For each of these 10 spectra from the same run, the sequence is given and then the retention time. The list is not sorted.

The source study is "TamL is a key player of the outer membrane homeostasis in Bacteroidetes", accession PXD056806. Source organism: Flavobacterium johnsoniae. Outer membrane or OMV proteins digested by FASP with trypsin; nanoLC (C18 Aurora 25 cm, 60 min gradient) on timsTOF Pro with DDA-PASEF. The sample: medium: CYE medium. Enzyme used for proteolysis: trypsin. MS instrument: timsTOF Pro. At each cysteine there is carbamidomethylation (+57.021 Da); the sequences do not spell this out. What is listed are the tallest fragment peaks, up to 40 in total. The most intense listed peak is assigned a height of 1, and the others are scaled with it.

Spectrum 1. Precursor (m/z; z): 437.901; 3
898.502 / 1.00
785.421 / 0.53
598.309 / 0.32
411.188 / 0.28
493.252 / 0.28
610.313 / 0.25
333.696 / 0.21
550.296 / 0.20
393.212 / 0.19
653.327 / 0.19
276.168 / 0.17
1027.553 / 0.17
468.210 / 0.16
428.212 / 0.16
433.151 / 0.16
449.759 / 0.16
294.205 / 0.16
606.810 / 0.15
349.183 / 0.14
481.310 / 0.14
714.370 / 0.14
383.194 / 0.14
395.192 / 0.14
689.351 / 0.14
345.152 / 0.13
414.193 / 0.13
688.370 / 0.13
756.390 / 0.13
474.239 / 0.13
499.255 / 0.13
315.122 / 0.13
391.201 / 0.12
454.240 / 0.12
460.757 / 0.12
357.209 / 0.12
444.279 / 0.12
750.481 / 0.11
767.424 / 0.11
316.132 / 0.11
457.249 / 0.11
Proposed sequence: VNAEIAKEYFK - very strong
Fragment annotation:
m/z 898.502: y7
m/z 785.421: y6
m/z 598.309: b6
m/z 393.212: y6²⁺
m/z 276.168: y2-H2O
m/z 1027.553: y8
m/z 428.212: int(NAEI)
m/z 449.759: y7²⁺
m/z 606.810: y10²⁺
m/z 349.183: y5-NH3²⁺
m/z 714.370: y5
m/z 414.193: b4
m/z 457.249: y3
Eluted at 44.1 min

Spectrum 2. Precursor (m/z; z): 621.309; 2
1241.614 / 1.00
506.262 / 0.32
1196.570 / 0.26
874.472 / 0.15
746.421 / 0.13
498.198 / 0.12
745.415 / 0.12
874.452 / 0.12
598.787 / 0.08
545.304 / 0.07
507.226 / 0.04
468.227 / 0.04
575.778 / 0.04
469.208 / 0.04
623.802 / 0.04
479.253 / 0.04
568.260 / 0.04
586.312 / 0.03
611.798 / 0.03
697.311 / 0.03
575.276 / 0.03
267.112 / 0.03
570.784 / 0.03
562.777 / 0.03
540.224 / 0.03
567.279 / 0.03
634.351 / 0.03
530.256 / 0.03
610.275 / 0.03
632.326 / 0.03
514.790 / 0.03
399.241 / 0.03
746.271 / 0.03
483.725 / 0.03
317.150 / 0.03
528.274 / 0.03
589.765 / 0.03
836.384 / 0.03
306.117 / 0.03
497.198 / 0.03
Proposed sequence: TEHELSQELR - very strong
Fragment annotation:
m/z 1241.614: prec
m/z 506.262: y8²⁺
m/z 874.472: y7
m/z 745.415: y6
m/z 545.304: y4
m/z 697.311: b6
m/z 570.784: y9²⁺
m/z 610.275: b5
m/z 632.326: y5
m/z 399.241: y3-H2O
m/z 528.274: y4-NH3
m/z 497.198: b4
Eluted at 18.0 min

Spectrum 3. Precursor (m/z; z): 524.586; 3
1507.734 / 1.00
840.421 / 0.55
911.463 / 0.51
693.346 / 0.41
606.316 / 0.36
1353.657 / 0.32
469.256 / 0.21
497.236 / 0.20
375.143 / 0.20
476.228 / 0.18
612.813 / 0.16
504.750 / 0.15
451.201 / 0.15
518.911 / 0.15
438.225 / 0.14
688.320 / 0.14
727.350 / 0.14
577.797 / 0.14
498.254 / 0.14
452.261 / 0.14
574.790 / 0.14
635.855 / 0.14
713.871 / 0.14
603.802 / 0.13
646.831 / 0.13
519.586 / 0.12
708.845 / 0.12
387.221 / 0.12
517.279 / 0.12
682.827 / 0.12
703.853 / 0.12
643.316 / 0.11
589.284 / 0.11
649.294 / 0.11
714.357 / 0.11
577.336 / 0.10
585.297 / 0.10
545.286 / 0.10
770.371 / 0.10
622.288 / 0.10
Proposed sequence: M(ox)AEANKAFSHFRF - very strong
Fragment annotation:
m/z 840.421: y6
m/z 911.463: y7
m/z 693.346: y5
m/z 606.316: y4
m/z 1353.657: y11
m/z 469.256: y3
m/z 612.813: y10²⁺
m/z 518.911: prec-NH3³⁺
m/z 603.802: y10-H2O²⁺
m/z 703.853: y12-H2O²⁺
m/z 589.284: y4-NH3
Eluted at 48.3 min

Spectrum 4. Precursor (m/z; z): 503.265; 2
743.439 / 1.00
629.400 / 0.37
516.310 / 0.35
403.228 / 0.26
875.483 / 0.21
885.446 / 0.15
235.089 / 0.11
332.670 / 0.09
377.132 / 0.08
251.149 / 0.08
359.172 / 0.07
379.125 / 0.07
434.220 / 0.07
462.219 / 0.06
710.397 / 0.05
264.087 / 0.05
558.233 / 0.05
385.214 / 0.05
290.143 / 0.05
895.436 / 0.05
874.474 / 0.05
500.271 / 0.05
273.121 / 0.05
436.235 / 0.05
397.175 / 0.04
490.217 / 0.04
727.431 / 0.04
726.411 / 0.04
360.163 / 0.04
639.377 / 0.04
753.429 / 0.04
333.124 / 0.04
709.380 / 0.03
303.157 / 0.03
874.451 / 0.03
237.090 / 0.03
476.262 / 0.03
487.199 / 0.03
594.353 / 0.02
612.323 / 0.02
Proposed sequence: MMNLLIDR - very strong
Fragment annotation:
m/z 743.439: y6
m/z 629.400: y5
m/z 516.310: y4
m/z 403.228: y3
m/z 235.089: a2
m/z 377.132: b3
m/z 359.172: int(MNL)
m/z 462.219: a4
m/z 385.214: y3-H2O
m/z 290.143: y2
m/z 874.474: y7
m/z 273.121: y2-NH3
m/z 490.217: b4
m/z 726.411: y6-NH3
Eluted at 62.9 min

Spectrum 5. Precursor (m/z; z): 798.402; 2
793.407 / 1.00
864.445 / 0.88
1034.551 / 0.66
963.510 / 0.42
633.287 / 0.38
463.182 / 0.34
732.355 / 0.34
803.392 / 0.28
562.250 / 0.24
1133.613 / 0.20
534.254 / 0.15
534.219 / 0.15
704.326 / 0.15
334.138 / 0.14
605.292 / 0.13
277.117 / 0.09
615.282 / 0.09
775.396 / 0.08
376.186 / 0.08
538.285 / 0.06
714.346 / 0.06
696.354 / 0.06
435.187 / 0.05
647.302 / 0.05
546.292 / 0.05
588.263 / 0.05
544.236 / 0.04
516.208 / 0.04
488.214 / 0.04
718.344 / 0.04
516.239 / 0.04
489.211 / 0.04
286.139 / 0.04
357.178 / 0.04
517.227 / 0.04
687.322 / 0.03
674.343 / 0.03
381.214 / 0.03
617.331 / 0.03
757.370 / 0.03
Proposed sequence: GEFEVAVAPGTYDIK - very strong
Fragment annotation:
m/z 793.407: y7
m/z 864.445: y8
m/z 1034.551: y10
m/z 963.510: y9
m/z 633.287: b6
m/z 463.182: b4
m/z 732.355: b7
m/z 803.392: b8
m/z 562.250: b5
m/z 1133.613: y11
m/z 534.254: a5
m/z 534.219: int(PGTYD)
m/z 334.138: b3
m/z 605.292: a6
m/z 277.117: int(EF)
m/z 615.282: b6-H2O
m/z 775.396: y7-H2O
m/z 376.186: int(FEV)
m/z 538.285: y4
m/z 714.346: b7-H2O
m/z 696.354: y6
m/z 435.187: a4
m/z 647.302: int(PGTYDI)
m/z 544.236: b5-H2O
Eluted at 65.2 min

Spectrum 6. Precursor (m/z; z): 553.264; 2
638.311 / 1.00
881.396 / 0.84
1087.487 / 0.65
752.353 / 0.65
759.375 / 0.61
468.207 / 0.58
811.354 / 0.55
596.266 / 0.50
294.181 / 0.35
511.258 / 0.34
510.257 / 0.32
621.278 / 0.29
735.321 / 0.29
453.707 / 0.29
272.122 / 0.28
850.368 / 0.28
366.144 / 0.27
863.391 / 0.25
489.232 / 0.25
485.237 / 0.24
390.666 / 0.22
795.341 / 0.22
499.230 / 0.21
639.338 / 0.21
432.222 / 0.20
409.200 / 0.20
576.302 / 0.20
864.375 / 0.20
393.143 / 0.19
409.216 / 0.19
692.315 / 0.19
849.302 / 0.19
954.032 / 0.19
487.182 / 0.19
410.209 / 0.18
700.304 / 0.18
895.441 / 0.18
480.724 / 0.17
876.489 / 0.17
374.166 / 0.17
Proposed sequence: (pyro)-QIENQTDFK - very strong
Fragment annotation:
m/z 638.311: y5
m/z 881.396: y7
m/z 752.353: y6
m/z 468.207: b4
m/z 596.266: b5
m/z 294.181: y2
m/z 510.257: y4
m/z 621.278: y5-NH3
m/z 735.321: y6-NH3
m/z 863.391: y7-H2O
m/z 489.232: y8-NH3²⁺
m/z 485.237: int(IENQ)
m/z 864.375: y7-NH3
Eluted at 18.1 min

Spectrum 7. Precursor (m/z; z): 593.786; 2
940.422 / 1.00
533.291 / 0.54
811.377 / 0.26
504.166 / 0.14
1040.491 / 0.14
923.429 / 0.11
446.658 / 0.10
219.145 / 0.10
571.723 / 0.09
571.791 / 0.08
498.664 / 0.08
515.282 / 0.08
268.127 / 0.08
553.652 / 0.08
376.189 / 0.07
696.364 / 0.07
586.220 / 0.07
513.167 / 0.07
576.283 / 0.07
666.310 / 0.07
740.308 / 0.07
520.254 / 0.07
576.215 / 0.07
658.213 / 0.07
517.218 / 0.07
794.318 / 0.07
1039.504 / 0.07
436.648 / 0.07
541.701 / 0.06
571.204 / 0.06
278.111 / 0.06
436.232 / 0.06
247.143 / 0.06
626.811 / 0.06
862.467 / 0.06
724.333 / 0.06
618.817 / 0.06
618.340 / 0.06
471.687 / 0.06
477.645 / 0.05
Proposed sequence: FVEDYPTSTK - very strong
Fragment annotation:
m/z 940.422: y8
m/z 533.291: y5
m/z 811.377: y7
m/z 219.145: a2
m/z 515.282: y5-H2O
m/z 376.189: b3
m/z 696.364: y6
m/z 520.254: y9²⁺
m/z 1039.504: y9
m/z 436.232: y4
m/z 247.143: b2
Eluted at 26.8 min

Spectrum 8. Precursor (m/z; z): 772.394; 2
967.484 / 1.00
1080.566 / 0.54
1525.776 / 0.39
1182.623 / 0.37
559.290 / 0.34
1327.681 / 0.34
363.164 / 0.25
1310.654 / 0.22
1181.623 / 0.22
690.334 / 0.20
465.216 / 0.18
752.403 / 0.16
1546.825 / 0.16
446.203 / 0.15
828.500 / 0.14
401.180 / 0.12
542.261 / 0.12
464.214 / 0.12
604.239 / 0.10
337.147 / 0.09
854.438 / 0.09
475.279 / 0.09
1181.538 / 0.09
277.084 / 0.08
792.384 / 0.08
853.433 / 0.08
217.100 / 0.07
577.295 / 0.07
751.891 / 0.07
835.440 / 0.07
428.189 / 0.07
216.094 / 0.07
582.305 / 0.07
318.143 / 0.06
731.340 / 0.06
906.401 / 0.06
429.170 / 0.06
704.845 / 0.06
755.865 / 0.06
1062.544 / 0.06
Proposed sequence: TNFTINTNYQISK - very strong
Fragment annotation:
m/z 967.484: y8
m/z 1080.566: y9
m/z 559.290: b5-H2O
m/z 363.164: b3
m/z 1310.654: b11
m/z 1181.623: y10
m/z 752.403: y6
m/z 446.203: b4-H2O
m/z 464.214: b4
m/z 475.279: y4
m/z 792.384: b7
m/z 853.433: y7
m/z 577.295: b5
m/z 835.440: y7-H2O
m/z 216.094: b2
m/z 582.305: y10-H2O²⁺
m/z 1062.544: y9-H2O
Eluted at 54.2 min

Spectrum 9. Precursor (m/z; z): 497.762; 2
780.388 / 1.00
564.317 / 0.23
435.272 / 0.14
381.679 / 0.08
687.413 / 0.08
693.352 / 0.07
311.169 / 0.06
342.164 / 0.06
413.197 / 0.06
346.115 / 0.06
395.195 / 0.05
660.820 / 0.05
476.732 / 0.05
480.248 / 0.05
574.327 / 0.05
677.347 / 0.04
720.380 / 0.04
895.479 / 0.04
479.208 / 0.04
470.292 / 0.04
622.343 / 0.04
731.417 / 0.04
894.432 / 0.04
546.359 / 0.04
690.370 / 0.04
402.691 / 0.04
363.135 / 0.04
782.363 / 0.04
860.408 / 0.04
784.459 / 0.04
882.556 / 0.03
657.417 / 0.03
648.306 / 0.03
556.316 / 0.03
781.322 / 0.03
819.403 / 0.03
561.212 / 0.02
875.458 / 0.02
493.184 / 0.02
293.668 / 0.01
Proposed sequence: TISEEIFR - very strong
Fragment annotation:
m/z 780.388: y6
m/z 564.317: y4
m/z 435.272: y3
m/z 693.352: y5
m/z 413.197: b4-H2O
m/z 875.458: y7-H2O
Eluted at 50.8 min

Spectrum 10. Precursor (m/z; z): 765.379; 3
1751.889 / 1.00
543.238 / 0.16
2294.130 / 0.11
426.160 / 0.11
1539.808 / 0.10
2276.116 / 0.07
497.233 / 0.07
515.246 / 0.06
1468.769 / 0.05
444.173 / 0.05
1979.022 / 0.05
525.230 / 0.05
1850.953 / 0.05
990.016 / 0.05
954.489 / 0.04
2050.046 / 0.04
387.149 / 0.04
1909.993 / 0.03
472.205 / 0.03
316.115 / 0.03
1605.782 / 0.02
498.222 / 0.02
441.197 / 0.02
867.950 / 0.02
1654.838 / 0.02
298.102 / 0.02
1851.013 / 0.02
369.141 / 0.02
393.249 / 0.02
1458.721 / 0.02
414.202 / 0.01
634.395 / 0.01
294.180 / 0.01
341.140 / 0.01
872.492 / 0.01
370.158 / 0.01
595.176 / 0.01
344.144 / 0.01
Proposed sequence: EDAAGVPDAPSHFQHTAGLVFK - very strong
Fragment annotation:
m/z 1751.889: y16
m/z 543.238: b6
m/z 2294.130: prec
m/z 426.160: b5-H2O
m/z 1539.808: y14
m/z 515.246: a6
m/z 1468.769: y13
m/z 444.173: b5
m/z 1979.022: y19
m/z 525.230: b6-H2O
m/z 1850.953: y17
m/z 990.016: y19²⁺
m/z 954.489: y18²⁺
m/z 2050.046: y20
m/z 387.149: b4
m/z 316.115: b3
m/z 1654.838: y15
m/z 298.102: b3-H2O
m/z 369.141: b4-H2O
m/z 393.249: y3
m/z 634.395: y6
m/z 294.180: y2
m/z 872.492: y8
Eluted at 58.1 min